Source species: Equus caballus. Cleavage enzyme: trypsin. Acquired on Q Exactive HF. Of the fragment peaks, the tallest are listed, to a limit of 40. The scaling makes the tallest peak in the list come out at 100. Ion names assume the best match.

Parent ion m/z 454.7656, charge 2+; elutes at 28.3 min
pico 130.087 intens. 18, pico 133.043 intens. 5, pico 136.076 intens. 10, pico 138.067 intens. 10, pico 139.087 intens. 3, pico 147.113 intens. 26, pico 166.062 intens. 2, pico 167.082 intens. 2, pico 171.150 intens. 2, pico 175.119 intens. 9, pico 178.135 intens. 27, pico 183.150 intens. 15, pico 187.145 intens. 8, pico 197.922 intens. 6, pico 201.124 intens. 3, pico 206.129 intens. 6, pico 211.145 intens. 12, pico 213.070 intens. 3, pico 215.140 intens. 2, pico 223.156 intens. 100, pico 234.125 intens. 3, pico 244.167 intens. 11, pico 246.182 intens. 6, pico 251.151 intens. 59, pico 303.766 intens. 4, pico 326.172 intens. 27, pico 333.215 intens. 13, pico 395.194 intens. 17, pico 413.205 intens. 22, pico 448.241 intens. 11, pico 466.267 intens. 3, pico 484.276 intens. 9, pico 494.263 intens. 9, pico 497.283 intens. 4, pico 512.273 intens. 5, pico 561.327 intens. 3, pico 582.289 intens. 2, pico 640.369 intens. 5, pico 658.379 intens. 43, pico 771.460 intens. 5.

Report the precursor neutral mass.
907.517 Da = 2 × (m/z − 1.00728).

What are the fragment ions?
| m/z | ion |
|---|---|
| 147.113 | y1 +K |
| 246.182 | y2 +V |
| 333.215 | y3 +S |
| 448.241 | y4 +D |
| 561.327 | y5 +L |
| 658.379 | y6 +P |
| 771.460 | y7 +L |
| 251.151 | b2 +HL |
| 130.087 | y1-NH3 |
| 640.369 | y6-H2O |
| 223.156 | a2 |
| 183.150 | int. LP-CO |
| 211.145 | int. LP |
| 326.172 | int. PLD |
| 413.205 | int. PLDS |
| 512.273 | int. PLDSV |

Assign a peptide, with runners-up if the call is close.
HLPLDSVK
Confidence: near certain

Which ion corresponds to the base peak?
The m/z 223.156 peak is a2, meaning the first 2 residues (HL), charge 1+, minus CO.

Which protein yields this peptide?
Niban apoptosis regulator 1 (NIBAN1, A0A9L0THA7), residues 398 to 405.

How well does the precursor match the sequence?
The expected m/z is 454.7636, making the error +4.3 ppm.